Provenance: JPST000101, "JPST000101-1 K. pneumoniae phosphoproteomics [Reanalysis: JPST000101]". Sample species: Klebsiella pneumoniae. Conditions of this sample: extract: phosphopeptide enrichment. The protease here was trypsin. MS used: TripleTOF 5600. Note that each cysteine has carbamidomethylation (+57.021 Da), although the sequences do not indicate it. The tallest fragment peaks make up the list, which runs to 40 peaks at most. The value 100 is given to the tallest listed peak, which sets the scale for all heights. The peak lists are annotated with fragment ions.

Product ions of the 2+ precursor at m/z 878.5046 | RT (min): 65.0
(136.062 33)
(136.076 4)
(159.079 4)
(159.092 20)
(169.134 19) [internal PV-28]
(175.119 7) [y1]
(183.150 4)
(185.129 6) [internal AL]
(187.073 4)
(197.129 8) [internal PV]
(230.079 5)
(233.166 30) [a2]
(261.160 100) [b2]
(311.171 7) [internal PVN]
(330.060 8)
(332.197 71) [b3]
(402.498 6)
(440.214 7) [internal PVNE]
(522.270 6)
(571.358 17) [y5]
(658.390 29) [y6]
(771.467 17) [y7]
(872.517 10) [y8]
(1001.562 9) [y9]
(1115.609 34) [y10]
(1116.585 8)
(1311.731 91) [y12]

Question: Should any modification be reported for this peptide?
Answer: The answer is no.

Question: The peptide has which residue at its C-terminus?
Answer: Arginine (R).

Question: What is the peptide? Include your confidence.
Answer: IFALPVNETISPVISR
Confidence: very high
Other contenders: none close

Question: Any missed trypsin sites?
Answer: No missed sites.

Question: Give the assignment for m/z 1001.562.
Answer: Assignment for m/z 1001.562: y9, i.e. the last 9 residues (ETISPVISR), charge 1+.

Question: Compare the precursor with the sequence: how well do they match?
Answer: m/z (calc) = 878.5038; error = +0.9 ppm.

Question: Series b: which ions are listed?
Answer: b2 and b3.